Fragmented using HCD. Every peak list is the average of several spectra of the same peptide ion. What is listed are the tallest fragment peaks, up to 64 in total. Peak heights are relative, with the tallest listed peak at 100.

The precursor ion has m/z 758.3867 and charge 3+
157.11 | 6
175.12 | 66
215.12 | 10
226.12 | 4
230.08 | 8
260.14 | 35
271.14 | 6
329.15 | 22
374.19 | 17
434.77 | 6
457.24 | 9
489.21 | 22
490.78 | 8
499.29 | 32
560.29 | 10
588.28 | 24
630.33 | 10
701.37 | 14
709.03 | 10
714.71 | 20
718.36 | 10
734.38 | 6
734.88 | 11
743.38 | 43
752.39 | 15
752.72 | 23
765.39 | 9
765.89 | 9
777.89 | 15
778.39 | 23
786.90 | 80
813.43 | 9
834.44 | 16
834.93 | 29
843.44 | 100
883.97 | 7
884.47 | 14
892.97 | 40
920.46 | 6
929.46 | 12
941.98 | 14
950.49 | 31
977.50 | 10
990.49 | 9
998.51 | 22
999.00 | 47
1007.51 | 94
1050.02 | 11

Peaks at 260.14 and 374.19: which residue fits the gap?
Observed 114.05, residue mass 114.04, matched to asparagine (N).

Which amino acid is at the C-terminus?
Arginine, symbol R.

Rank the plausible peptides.
MKNDVISPEFDENGRPLRR
Reliability: very high, 99%

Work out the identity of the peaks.
157.11 [y1-H2O+]; 175.12 [y1+]; 230.08 [ND internal]; 260.14 [b2+]; 329.15 [NDV internal]; 374.19 [b3+]; 434.77 [y7++]; 457.24 [KNDV internal]; 489.21 [b4+]; 490.78 [y8-NH3++]; 499.29 [y8++]; 560.29 [a5+]; 588.28 [b5+]; 630.33 [y10++]; 701.37 [b6+]; 714.71 [y18+++]; 734.38 [y12-H2O++]; 734.88 [y12-NH3++]; 743.38 [y12++]; 752.39 [parent-H2O+++]; 752.72 [parent-NH3+++]; 777.89 [y13-H2O++]; 778.39 [y13-NH3++]; 786.90 [y13++]; 834.44 [y14-H2O++]; 834.93 [y14-NH3++]; 843.44 [y14++]; 883.97 [y15-H2O++]; 884.47 [y15-NH3++]; 892.97 [y15++]; 941.98 [y16-NH3++]; 950.49 [y16++]; 998.51 [y17-H2O++]; 999.00 [y17-NH3++]; 1007.51 [y17++]; 1050.02 [b18++]